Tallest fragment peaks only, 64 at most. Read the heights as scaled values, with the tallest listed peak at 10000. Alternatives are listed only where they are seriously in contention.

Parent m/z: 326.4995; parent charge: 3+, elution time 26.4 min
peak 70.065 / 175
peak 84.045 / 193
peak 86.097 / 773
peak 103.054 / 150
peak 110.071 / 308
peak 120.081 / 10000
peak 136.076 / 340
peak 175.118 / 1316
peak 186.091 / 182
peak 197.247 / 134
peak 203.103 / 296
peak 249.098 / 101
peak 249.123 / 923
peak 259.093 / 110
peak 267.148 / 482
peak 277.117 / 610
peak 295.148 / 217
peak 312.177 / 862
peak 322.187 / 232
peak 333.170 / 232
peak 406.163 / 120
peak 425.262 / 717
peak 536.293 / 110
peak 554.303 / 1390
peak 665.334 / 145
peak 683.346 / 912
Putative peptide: FFLEEHR (toss-up); or FFELEHR (long shot)
Peak identities (first sequence): 175.12 [y1]; 312.18 [y2]; 683.35 [y5]; 295.15 [b2]; 277.12 [y4-NH3^2]; 665.33 [y5-H2O]; 333.17 [y5-H2O^2]; 267.15 [a2]; 259.09 [EE internal]; 84.05 [Imm-E-H2O]; 86.10 [Imm-L/I]; 110.07 [Imm-H]; 120.08 [Imm-F]

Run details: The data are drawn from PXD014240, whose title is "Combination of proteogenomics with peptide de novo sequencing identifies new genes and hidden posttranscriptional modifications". The sample was prepared from Sordaria macrospora. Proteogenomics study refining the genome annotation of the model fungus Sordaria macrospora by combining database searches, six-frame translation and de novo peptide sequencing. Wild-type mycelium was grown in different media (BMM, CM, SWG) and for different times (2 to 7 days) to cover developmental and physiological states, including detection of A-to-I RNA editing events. Sample details: strain: R19027 (wild type); genotype: wild type; genome: PRJNA391581; material: mycelium; time: 7 days; medium: BMM liquid medium; method: trypsin digestion, pH 8. Proteins were proteolysed with trypsin.